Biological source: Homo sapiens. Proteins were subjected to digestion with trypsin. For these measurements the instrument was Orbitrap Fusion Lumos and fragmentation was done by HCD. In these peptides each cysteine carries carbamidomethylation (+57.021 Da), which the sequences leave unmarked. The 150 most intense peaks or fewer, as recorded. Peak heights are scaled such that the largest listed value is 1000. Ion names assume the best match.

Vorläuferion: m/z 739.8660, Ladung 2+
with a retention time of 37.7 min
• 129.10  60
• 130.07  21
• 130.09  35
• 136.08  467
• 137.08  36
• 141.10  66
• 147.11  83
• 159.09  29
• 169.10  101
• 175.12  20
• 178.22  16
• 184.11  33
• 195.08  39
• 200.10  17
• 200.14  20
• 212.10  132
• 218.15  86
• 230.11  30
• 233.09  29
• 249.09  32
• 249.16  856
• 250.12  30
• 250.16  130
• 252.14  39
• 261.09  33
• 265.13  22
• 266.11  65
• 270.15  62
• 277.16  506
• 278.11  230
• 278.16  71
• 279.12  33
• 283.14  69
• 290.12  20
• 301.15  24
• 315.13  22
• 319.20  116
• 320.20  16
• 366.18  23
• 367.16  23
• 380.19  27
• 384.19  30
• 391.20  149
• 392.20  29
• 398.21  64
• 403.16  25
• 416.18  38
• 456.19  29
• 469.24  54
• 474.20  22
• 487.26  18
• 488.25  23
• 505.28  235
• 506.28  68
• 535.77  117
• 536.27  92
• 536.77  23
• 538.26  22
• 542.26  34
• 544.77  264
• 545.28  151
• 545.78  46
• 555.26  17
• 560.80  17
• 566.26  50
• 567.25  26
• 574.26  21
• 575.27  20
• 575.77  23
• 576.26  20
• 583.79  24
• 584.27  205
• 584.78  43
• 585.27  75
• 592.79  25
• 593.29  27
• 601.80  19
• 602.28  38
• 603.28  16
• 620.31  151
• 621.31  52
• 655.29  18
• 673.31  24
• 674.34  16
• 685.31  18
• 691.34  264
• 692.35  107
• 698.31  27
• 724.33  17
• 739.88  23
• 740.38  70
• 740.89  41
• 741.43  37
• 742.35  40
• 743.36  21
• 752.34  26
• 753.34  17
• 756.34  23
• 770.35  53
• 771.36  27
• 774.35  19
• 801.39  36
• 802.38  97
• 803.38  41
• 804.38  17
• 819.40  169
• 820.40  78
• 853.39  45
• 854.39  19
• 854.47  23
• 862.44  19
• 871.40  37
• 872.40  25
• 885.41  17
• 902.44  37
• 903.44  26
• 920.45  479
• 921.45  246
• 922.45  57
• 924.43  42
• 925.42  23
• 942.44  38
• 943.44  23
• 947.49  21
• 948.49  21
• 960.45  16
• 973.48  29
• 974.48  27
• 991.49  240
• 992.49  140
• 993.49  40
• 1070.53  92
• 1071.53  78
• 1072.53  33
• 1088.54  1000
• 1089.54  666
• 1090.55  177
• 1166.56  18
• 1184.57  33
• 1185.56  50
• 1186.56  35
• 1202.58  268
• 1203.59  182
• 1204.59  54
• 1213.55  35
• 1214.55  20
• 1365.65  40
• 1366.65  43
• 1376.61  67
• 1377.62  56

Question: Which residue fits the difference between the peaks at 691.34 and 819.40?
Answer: The difference is 128.06, which corresponds to glutamine (Q), residue mass 128.06.

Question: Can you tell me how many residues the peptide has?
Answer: The peptide is 13 residues long.

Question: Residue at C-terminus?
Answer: Lysine [K].

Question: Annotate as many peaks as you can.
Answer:
147.11  y1
218.15  y2
319.20  y3
505.28  y4
620.31  y5
691.34  y6
819.40  y7
920.45  y8
991.49  y9
1088.54  y10
544.77  y10++
1202.58  y11
601.80  y11++
1365.65  y12
277.16  b2
391.20  b3
488.25  b4
129.10  y1-H2O
130.09  y1-NH3
200.14  y2-H2O
603.28  y5-NH3
801.39  y7-H2O
802.38  y7-NH3
902.44  y8-H2O
973.48  y9-H2O
1070.53  y10-H2O
535.77  y10-H2O++
1184.57  y11-H2O
1185.56  y11-NH3
592.79  y11-H2O++
542.26  b5-NH3
249.16  a2
141.10  int. PA-CO
169.10  int. PA
184.11  int. NP-CO
200.10  int. QA
212.10  int. NP
230.11  int. TQ
250.12  int. YN-CO
252.14  int. PAT-H2O
270.15  int. PAT
278.11  int. YN
283.14  int. NPA
301.15  int. ATQ
315.13  int. QAD
384.19  int. NPAT
398.21  int. PATQ
403.16  int. DWT
416.18  int. TQAD
469.24  int. PATQA
474.20  int. ADWT
584.27  int. PATQAD
136.08  imm Y
159.09  imm W
137.08  imm Y iso1
250.16  a2 iso1
278.16  b2 iso1
279.12  int. YN iso1
320.20  y3 iso1
392.20  b3 iso1
506.28  y4 iso1
536.27  y10-H2O++ iso1
536.77  y10-H2O++ iso2
545.28  y10++ iso1
545.78  y10++ iso2
585.27  int. PATQAD iso1
593.29  y11-H2O++ iso1
621.31  y5 iso1
692.35  y6 iso1
803.38  y7-NH3 iso1
804.38  y7-NH3 iso2
820.40  y7 iso1
921.45  y8 iso1
922.45  y8 iso2
974.48  y9-H2O iso1
992.49  y9 iso1
993.49  y9 iso2
1071.53  y10-H2O iso1
1072.53  y10-H2O iso2
1089.54  y10 iso1
1090.55  y10 iso2
1186.56  y11-NH3 iso1
1203.59  y11 iso1
1204.59  y11 iso2
1366.65  y12 iso1

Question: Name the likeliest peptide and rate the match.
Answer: IYNPATQADWTAK
Probability: 99%

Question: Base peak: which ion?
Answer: m/z 1088.54 is identified as y10, representing the last 10 residues (PATQADWTAK), charge 1+.